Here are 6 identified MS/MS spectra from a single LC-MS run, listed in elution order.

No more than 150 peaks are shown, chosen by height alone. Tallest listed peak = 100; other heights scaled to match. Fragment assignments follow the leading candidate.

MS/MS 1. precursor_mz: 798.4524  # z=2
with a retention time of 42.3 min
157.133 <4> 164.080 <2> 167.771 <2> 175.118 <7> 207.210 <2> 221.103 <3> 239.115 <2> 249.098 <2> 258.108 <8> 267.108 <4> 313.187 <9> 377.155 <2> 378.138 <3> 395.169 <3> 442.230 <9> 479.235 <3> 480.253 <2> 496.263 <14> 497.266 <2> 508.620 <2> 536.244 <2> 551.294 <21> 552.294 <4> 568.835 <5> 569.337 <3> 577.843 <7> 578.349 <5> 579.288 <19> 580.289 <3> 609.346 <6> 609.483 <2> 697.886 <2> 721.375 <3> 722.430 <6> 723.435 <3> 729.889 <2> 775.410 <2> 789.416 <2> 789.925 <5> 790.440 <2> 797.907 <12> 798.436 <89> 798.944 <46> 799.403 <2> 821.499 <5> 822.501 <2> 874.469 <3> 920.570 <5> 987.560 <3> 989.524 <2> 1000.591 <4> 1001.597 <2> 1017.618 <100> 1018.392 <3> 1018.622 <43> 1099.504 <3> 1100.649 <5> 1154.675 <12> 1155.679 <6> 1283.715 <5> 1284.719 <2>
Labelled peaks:
175.118 → y1 +R
496.263 → y4 +PSH
609.346 → y5 +L
722.430 → y6 +L
821.499 → y7 +V
920.570 → y8 +V
1017.618 → y9 +P
1154.675 → y10 +H
577.843 → y10(2+)
1283.715 → y11 +E
313.187 → b3 +AIQ
442.230 → b4 +E
579.288 → b5 +H
775.410 → b7 +PV
987.560 → b9 +VL
1100.649 → b10 +L
479.235 → y4-NH3
1000.591 → y9-NH3
568.835 → y10-H2O(2+)
697.886 → y12-NH3(2+)
157.133 → a2
551.294 → a5
239.115 → internal-EH-CO
249.098 → internal-EH-H2O
258.108 → internal-QE
267.108 → internal-EH
377.155 → internal-QEH-H2O
395.169 → internal-QEH
497.266 → y4 13C
552.294 → a5 13C
569.337 → y10-H2O(2+) 13C
578.349 → y10(2+) 13C
580.289 → b5 13C
723.435 → y6 13C
822.501 → y7 13C
1001.597 → y9-NH3 13C
1018.622 → y9 13C
1155.679 → y10 13C
1284.719 → y11 13C
Top hit: AIQEHPVVLLPSHR (99%)
PTMs: none | Chemical formula: C72H118N22O19 | Precursor mass error: -2.6 ppm | Bond coverage: 9 of 13

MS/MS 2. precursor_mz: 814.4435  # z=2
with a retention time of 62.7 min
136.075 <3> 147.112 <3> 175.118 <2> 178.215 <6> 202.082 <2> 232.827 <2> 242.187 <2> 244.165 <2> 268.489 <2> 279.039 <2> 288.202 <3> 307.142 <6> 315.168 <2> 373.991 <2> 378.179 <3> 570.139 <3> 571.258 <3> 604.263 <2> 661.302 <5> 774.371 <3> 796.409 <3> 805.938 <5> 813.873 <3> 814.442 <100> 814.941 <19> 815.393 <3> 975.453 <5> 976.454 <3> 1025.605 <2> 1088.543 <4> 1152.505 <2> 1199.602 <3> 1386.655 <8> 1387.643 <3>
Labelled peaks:
147.112 → y1 +K
307.142 → y2 +C(+57.02)
378.179 → y3 +A
604.263 → y5 +PE
661.302 → y6 +G
774.371 → y7 +L
975.453 → y9 +NS
1088.543 → y10 +L
242.187 → b2 +KL
805.938 → precursor-NH3(2+)
814.442 → precursor(2+)
202.082 → internal-NS
315.168 → internal-LNS
814.941 → precursor(2+) 13C
976.454 → y9 13C
Top hit: KLGLQLNSLGPEAC(+57.02)K (99%)
PTMs: carbamidomethylation on C14 | Chemical formula: C70H122N20O22S | Precursor mass error: -2.4 ppm | Bond coverage: 9 of 14

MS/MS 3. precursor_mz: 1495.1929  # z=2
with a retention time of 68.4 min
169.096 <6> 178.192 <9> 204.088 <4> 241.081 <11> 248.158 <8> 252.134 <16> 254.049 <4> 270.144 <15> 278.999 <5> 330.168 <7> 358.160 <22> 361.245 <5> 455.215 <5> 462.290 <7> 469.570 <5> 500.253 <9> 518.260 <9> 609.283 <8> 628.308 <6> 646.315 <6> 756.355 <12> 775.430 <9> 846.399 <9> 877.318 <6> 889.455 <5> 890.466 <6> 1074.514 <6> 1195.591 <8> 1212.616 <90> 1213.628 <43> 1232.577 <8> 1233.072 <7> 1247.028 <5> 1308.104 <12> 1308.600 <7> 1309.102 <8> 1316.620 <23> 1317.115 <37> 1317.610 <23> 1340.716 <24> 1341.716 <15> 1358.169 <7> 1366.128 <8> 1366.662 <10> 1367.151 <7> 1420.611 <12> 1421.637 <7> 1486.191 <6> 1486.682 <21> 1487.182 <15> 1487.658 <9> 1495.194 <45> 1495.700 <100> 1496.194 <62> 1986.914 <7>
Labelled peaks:
248.158 → y2 +TK
361.245 → y3 +I
462.290 → y4 +T
775.430 → y7 +GQQ
1212.616 → y11
1340.716 → y12 +K
1986.914 → y18
1232.577 → y22(2+)
1316.620 → y24(2+) +PA
1366.128 → y25(2+) +V
358.160 → b3 +(+42.01)-TDV
455.215 → b4 +P
1074.514 → b10
1195.591 → y11-NH3
1308.104 → y24-NH3(2+)
241.081 → b2-H2O
609.283 → b6-H2O
756.355 → b7-H2O
330.168 → a3
1486.191 → precursor-H2O(2+)
1486.682 → precursor-NH3(2+)
1495.194 → precursor(2+)
169.096 → internal-PA
252.134 → internal-PAT-H2O
270.144 → internal-PAT
518.260 → internal-PATFT
646.315 → internal-PATFTQ
1213.628 → y11 13C
1233.072 → y22(2+) 13C
1308.600 → y24-NH3(2+) 13C
1309.102 → y24-NH3(2+) 13C2
1317.115 → y24(2+) 13C
1317.610 → y24(2+) 13C2
1341.716 → y12 13C
1487.182 → precursor-NH3(2+) 13C
1495.700 → precursor(2+) 13C
1496.194 → precursor(2+) 13C2
Top hit: (+42.01)-TDVPATFTQAEC(+57.02)NGDKPPENGQQTITK (90%)
PTMs: acetylation on the N-terminus and carbamidomethylation on C12 | Chemical formula: C125H197N35O48S | Precursor mass error: -2.0 ppm | Bond coverage: 12 of 26

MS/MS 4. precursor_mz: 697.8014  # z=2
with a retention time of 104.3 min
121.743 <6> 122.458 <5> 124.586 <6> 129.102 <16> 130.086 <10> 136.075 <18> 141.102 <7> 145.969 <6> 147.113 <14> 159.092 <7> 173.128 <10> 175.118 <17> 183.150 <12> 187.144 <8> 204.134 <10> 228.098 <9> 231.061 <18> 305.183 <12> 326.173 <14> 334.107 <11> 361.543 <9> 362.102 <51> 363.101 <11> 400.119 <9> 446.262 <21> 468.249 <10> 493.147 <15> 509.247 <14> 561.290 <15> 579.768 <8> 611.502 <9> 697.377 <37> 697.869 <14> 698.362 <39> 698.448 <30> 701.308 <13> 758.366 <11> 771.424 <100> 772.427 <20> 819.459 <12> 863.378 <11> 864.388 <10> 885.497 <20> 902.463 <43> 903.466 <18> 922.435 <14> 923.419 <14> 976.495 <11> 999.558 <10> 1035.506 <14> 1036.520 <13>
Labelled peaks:
147.113 → y1 +K
446.262 → y4 +LGE
561.290 → y5 +D
771.424 → y7 +PI
902.463 → y8 +M
231.061 → b2 +DD
362.102 → b3 +M
493.147 → b4 +M
129.102 → y1-H2O
130.086 → y1-NH3
334.107 → a3
326.173 → internal-PID
363.101 → b3 13C
772.427 → y7 13C
903.466 → y8 13C
Top hit: DDMMMPIDLGEK (99%)
PTMs: none | Chemical formula: C57H95N13O21S3 | Precursor mass error: -3.2 ppm | Bond coverage: 7 of 11

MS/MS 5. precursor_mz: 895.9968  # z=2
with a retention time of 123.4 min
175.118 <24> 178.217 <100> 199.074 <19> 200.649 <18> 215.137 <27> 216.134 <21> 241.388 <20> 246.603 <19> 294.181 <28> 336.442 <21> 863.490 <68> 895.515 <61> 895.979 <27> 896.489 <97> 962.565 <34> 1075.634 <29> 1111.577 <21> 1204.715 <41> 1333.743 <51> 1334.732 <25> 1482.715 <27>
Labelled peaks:
175.118 → y1 +R
863.490 → y7
962.565 → y8 +V
1075.634 → y9 +L
1204.715 → y10 +E
1333.743 → y11 +E
215.137 → a2
216.134 → internal-SK
Top hit: EISKEELVAVLELYR (90%)
PTMs: none | Chemical formula: C81H135N19O26 | Precursor mass error: -2.0 ppm | Bond coverage: 6 of 14

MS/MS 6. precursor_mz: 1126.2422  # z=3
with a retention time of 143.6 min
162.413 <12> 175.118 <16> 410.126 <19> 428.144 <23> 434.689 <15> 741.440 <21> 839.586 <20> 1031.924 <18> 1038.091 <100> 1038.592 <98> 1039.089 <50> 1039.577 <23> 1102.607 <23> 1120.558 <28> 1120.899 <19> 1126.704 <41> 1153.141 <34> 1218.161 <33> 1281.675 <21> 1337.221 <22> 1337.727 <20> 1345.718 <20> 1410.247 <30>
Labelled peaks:
175.118 → y1 +R
741.440 → y13(2+)
1038.091 → y19(2+)
1102.607 → y20(2+) +E
1153.141 → y21(2+) +T
1281.675 → y23(2+) +QE
1345.718 → y24(2+) +Q
1410.247 → y25(2+) +E
1337.221 → y24-NH3(2+)
428.144 → b4-NH3
1120.558 → precursor-NH3(3+)
1038.592 → y19(2+) 13C
1039.089 → y19(2+) 13C2
1120.899 → precursor-NH3(3+) 13C
1337.727 → y24-NH3(2+) 13C
Top hit: QSDNLEQQETEPPSALQSPLGC(+57.02)LLSLLRPR (90%)
PTMs: carbamidomethylation on C22 | Chemical formula: C143H238N42O50S | Precursor mass error: -1.3 ppm | Bond coverage: 8 of 29

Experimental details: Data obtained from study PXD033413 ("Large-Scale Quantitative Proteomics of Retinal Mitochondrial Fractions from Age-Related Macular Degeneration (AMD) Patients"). The sample comes from Homo sapiens. Sample conditions: material: retinal pigment epithelium, organelle-enriched fraction; clinical group: early AMD (Minnesota Grading System stage 2). The digesting enzyme was trypsin. Note that the instrument was Orbitrap Fusion Lumos.